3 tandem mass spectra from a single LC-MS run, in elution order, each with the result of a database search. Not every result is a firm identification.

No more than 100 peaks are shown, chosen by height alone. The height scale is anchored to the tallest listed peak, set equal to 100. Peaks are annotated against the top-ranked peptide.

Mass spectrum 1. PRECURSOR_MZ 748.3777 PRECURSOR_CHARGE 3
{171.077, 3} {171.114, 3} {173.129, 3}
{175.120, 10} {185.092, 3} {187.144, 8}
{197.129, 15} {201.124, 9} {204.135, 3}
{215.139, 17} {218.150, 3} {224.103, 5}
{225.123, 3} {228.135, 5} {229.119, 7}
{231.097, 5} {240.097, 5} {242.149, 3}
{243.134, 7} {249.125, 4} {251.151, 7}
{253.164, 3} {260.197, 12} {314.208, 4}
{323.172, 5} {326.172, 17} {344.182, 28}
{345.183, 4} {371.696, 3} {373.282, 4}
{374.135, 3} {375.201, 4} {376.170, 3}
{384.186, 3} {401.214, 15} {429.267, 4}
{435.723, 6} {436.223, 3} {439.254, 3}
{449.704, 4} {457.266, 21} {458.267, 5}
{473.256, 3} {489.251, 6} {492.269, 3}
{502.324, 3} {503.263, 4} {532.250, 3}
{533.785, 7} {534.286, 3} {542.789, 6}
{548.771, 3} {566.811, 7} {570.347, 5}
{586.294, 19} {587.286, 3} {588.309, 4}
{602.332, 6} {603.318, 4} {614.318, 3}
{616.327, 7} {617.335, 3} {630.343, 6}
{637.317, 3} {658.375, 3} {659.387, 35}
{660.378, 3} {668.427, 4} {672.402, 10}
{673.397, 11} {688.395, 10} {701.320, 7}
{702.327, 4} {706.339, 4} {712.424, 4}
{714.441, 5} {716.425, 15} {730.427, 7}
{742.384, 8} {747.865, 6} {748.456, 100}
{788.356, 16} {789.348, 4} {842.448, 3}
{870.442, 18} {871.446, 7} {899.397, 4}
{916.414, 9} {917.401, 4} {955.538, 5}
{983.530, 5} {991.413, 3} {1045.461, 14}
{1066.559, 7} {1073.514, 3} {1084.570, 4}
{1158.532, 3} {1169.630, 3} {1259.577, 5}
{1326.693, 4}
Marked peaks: 175.120 -> y1, 253.164 -> b2-NH3, 326.172 -> internal TLE-H2O, 344.182 -> internal TLE, 345.183 -> internal TLE iso1, 371.696 -> b7(2+), 384.186 -> y3-NH3, 401.214 -> y3, 435.723 -> b8(2+), 436.223 -> b8(2+) iso1, 449.704 -> y8-H2O(2+), 457.266 -> internal ITLE, 458.267 -> internal ITLE iso1, 492.269 -> b9(2+), 533.785 -> b10-H2O(2+), 534.286 -> b10-H2O(2+) iso1, 542.789 -> b10(2+), 586.294 -> y5, 614.318 -> b5, 701.320 -> y6, 702.327 -> y6 iso1, 742.384 -> b7, 788.356 -> y7, 842.448 -> a8, 870.442 -> b8, 871.446 -> b8 iso1, 899.397 -> y8-NH3, 916.414 -> y8, 983.530 -> b9, 1045.461 -> y9, 1066.559 -> b10-H2O, 1084.570 -> b10, 1158.532 -> y10, 1259.577 -> y11, 1326.693 -> b12
Potential peptides:
  IRQESGAQITLEQSN(+0.98)GQPER with an M+1 precursor: 0.80

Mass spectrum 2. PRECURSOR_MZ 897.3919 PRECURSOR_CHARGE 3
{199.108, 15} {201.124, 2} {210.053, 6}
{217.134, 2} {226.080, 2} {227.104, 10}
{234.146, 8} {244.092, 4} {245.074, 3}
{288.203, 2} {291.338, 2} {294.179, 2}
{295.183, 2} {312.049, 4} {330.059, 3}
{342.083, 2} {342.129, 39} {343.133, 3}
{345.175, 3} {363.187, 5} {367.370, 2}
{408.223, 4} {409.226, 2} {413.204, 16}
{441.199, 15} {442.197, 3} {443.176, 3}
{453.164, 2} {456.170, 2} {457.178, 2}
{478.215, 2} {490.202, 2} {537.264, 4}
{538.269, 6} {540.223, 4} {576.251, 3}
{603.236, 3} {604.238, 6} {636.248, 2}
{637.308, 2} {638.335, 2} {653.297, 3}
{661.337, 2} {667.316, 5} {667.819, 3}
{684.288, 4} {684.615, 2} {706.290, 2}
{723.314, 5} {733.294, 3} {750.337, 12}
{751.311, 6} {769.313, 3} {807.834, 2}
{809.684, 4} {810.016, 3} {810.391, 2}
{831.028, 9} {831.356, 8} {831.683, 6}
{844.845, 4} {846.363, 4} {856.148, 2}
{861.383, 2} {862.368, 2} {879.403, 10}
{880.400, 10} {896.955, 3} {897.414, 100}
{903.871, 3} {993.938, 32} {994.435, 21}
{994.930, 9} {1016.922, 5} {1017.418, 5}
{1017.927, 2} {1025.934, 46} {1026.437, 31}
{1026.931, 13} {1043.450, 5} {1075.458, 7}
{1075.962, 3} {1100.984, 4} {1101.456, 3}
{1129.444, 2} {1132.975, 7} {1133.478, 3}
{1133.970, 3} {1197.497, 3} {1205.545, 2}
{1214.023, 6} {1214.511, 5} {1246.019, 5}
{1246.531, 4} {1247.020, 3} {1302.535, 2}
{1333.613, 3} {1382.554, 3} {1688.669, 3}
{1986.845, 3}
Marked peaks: 199.108 -> b2, 234.146 -> y2, 244.092 -> internal DAG, 342.129 -> internal PED, 343.133 -> internal PED iso1, 345.175 -> y3-H2O, 363.187 -> y3, 441.199 -> internal PEDV, 442.197 -> internal PEDV iso1, 443.176 -> internal TPED, 478.215 -> y4, 540.223 -> b5, 667.316 -> y13(2+), 667.819 -> y13(2+) iso1, 733.294 -> y7-NH3, 750.337 -> y7, 846.363 -> y16(2+), 861.383 -> b16-H2O(2+), 903.871 -> y17(2+), 1016.922 -> y19-H2O(2+), 1017.418 -> y19-H2O(2+) iso1, 1017.927 -> y19-H2O(2+) iso2, 1025.934 -> y19(2+), 1026.437 -> y19(2+) iso1, 1026.931 -> y19(2+) iso2, 1075.458 -> y20(2+), 1075.962 -> y20(2+) iso1, 1100.984 -> y21-CH4SO(2+), 1132.975 -> y21(2+), 1133.478 -> y21(2+) iso1, 1133.970 -> y21(2+) iso2, 1197.497 -> y22(2+), 1205.545 -> y11, 1214.023 -> y23-CH4SO(2+), 1246.019 -> y23(2+), 1246.531 -> y23(2+) iso1, 1333.613 -> y13, 1986.845 -> y19-CH4SO
Potential peptides:
  PTPEDVPM(+15.99)DENDAGRVAEGSQDESK with an M+1 precursor: 0.75
  PTPEDVP(+15.99)MDENDAGRVAEGSQDESK with an M+1 precursor: 0.15
The peaks do not settle the modification site.

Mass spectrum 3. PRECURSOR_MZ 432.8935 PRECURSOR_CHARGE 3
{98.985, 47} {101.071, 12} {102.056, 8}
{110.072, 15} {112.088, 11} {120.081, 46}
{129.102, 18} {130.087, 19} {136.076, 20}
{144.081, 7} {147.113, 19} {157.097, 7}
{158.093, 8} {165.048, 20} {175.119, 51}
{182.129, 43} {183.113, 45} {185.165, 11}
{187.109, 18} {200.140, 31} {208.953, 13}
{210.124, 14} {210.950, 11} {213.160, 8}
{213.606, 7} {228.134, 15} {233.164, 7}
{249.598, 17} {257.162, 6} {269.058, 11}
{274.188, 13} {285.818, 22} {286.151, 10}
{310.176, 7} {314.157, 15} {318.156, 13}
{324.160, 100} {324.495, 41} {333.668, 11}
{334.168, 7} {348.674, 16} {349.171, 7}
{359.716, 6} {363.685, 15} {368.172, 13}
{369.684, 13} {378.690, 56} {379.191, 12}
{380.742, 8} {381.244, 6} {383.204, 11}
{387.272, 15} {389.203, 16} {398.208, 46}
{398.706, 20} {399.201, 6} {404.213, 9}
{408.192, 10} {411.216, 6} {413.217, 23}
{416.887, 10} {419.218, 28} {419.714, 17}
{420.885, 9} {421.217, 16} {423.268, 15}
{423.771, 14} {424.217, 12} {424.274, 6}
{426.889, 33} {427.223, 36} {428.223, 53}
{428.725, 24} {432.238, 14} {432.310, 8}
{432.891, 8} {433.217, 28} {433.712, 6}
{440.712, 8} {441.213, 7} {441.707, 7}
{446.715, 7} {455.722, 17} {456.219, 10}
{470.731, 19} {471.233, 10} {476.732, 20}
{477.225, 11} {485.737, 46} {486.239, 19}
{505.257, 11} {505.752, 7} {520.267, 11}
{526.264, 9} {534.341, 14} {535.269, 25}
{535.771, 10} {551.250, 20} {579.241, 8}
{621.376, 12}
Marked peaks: 101.071 -> a1, 112.088 -> imm(R-NH3), 120.081 -> imm(F), 158.093 -> y1-NH3, 175.119 -> y1, 200.140 -> a2, 210.124 -> b2-H2O, 228.134 -> b2, 257.162 -> y2-NH3, 274.188 -> y2, 310.176 -> b3-NH3, 324.160 -> y8(3+), 324.495 -> y8(3+) iso1, 359.716 -> y6(2+), 387.272 -> y3, 426.889 -> prec-H2O(3+), 427.223 -> prec-H2O(3+) iso1, 432.891 -> prec(3+), 476.732 -> y8-H2O(2+), 477.225 -> y8-NH3(2+), 485.737 -> y8(2+), 486.239 -> y8(2+) iso1, 526.264 -> y9-H2O(2+), 534.341 -> y4, 535.269 -> y9(2+), 535.771 -> y9(2+) iso1, 551.250 -> a5, 579.241 -> b5, 621.376 -> y5
Potential peptides:
  QVVDVPSFIVR with a calcium ion in place of two protons (+37.947 Da) (unlocalised): 0.90

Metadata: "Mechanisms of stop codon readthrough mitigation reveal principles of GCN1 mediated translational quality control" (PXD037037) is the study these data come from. The study's record names Caenorhabditis elegans and Homo sapiens. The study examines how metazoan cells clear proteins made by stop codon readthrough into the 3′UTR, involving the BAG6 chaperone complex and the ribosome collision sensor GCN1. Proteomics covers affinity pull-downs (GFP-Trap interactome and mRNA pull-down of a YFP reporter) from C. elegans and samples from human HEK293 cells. The proteins had been digested by trypsin. Instrument: Q Exactive HF; fragmentation: HCD.